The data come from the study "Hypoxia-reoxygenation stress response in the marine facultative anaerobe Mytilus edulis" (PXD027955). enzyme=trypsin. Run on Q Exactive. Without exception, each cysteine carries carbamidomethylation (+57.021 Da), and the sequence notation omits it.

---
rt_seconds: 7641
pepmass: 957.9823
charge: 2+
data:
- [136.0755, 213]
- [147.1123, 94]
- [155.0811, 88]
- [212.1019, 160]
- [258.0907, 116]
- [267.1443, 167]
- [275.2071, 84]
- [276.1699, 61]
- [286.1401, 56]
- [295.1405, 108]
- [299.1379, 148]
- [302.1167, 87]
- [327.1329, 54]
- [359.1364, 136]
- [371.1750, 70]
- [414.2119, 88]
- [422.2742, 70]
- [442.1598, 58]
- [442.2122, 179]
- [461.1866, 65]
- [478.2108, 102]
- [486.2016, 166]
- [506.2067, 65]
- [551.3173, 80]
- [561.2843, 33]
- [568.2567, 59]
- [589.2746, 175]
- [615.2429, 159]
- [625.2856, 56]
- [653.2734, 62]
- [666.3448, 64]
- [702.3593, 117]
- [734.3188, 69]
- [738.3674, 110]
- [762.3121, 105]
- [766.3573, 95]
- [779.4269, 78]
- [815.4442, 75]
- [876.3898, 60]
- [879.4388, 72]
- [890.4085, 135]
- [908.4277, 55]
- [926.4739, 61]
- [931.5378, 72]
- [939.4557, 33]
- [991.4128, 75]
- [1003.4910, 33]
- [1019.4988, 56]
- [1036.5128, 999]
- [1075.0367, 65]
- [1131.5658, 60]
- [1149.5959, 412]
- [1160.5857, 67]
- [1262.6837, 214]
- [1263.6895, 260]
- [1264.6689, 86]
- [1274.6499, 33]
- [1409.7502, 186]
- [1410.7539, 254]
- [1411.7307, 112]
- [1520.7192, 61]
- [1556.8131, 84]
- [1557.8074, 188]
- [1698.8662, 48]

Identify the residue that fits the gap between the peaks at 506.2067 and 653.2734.
Subtraction gives 147.0667, which matches the residue mass of phenylalanine (F) (147.0684).

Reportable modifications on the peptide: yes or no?
Yes, as follows: oxidation on M4.

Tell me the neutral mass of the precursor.
With 1.00728 as the proton mass, (m/z − 1.00728) × 2 = 1913.950 Da.

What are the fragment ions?
y1 = 147.11 | b2 = 155.08 | b3 = 212.10 | internal-PC = 258.09 | y2 = 275.21 | internal-FK = 276.17 | b4-CH4SO = 295.14 | internal-PGM(ox) = 302.12 | b4 = 359.14 | internal-LPC = 371.18 | y3 = 422.27 | a5 = 478.21 | internal-PCLD = 486.20 | b5 = 506.21 | y4 = 551.32 | b6-CH4SO = 589.27 | internal-PCLDE = 615.24 | b6 = 653.27 | y5 = 666.34 | b7-CH4SO = 702.36 | a7 = 738.37 | internal-PCLDEF = 762.31 | b7 = 766.36 | y6 = 779.43 | b8-CH4SO = 815.44 | b8 = 879.44 | y7 = 939.46 | y8 = 1036.51 | y9 = 1149.60 | y10 = 1262.68 | y10 M+1 = 1263.69 | y11 = 1409.75 | y11 M+1 = 1410.75 | y12 = 1556.81

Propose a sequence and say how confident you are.
GPGM(ox)FFILPCLDEFKK
Confidence in the match: 0.99

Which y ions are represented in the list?
y1, y2, y3, y4, y5, y6, y7, y8, y9, y10, y11 and y12.